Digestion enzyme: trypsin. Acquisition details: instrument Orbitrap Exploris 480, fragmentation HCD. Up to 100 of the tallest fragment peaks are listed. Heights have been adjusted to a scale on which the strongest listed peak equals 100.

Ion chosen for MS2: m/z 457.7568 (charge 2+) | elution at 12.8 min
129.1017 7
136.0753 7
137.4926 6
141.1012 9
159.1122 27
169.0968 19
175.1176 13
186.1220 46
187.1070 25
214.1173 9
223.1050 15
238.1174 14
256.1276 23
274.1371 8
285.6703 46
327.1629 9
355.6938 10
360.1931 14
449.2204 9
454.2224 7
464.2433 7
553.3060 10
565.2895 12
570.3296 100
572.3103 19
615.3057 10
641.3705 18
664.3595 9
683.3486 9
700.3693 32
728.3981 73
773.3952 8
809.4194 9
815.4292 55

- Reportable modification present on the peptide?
  No modifications to list.

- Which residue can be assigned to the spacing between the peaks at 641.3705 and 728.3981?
  Here the gap is 87.0276, a match for serine (S) with its residue mass of 87.0320.

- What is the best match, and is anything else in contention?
  VSSAPIGQR
Confidence in the match: confident, 99%
Alternatives: none

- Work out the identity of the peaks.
  a(2) = 159.1122; b(2)-H2O = 169.0968; y(1) = 175.1176; b(2) = 187.1070; b(3)-H2O = 256.1276; b(3) = 274.1371; y(5)++ = 285.6703; b(4)-H2O = 327.1629; y(7)-H2O++ = 355.6938; y(3) = 360.1931; y(5)-NH3 = 553.3060; y(5) = 570.3296; y(6) = 641.3705; y(7) = 728.3981; y(8) = 815.4292

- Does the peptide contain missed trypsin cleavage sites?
  Zero missed sites.

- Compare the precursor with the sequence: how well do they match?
  The error is +1.0 ppm, given a calculated m/z of 457.7563.

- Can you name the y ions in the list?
  y1, y3, y5, y6, y7 and y8.